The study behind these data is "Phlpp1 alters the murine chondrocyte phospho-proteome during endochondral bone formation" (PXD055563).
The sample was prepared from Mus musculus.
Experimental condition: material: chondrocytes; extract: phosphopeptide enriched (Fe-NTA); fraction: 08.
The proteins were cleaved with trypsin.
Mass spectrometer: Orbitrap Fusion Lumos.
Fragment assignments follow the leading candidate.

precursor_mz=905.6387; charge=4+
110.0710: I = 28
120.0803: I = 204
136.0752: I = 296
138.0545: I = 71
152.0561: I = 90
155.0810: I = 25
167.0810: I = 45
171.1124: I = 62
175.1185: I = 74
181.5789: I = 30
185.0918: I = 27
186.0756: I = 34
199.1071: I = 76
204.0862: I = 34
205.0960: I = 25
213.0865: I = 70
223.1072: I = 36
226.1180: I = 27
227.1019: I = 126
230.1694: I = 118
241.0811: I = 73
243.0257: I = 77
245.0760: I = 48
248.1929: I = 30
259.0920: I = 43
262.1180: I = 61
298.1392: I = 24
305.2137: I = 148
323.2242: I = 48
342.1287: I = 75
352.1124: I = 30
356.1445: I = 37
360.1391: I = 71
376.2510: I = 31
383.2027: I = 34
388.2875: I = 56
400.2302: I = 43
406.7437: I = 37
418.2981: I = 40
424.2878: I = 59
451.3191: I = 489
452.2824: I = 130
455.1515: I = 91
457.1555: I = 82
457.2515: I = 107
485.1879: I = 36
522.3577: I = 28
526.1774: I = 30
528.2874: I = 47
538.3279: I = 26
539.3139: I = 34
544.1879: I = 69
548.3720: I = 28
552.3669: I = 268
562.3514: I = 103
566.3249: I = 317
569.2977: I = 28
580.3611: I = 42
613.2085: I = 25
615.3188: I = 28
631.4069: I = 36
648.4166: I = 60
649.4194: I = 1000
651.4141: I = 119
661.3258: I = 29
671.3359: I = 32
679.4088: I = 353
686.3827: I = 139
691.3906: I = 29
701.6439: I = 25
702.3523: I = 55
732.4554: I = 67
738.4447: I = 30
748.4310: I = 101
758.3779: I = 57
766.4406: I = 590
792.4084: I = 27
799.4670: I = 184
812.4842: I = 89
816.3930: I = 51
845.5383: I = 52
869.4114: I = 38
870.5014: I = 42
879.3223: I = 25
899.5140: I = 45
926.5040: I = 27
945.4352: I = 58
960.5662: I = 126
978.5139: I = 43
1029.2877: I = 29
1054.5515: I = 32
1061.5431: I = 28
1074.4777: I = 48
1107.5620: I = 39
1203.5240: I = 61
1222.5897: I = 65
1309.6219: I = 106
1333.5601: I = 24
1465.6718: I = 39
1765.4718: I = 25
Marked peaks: 451.32 [y1 +K(tmtpro)], 552.37 [y2 +T], 649.42 [y3 +P], 812.48 [y4 +Y], 406.74 [y4++], 899.51 [y5 +S], 452.28 [b1 +(tmtpro)-F], 566.32 [b2 +N], 679.41 [b3 +I], 766.44 [b4 +S], 978.51 [b6 +PD], 1107.56 [b7 +E], 1222.59 [b8 +D], 1309.62 [b9 +S], 631.41 [y3-H2O], 748.43 [b4-H2O], 1465.67 [b11-H3PO4], 424.29 [a1], 538.33 [a2], 651.41 [a3], 738.44 [a4], 167.08 [SP-H2O internal], 171.11 [PT-CO internal], 185.09 [SP internal], 199.11 [PT internal], 213.09 [PD internal], 245.08 [DE internal], 262.12 [FN internal], 342.13 [PDE internal], 457.16 [PDED internal], 544.19 [PDEDS internal], 120.08 [imm. F], 136.08 [imm. Y], 305.21 [tag ion]
Peptide call: (tmtpro)-FNISPDEDSS(ph)SYS(ph)SNSDFNYSYPTK(tmtpro) [unlikely] or (tmtpro)-FNISPDEDSS(ph)SYSSNSDFNY(ph)SYPTK(tmtpro) [unlikely] or (tmtpro)-FNISPDEDSSS(ph)YS(ph)SNSDFNYSYPTK(tmtpro) [unlikely] or (tmtpro)-FNISPDEDSSS(ph)YSSNSDFNY(ph)SYPTK(tmtpro) [unlikely]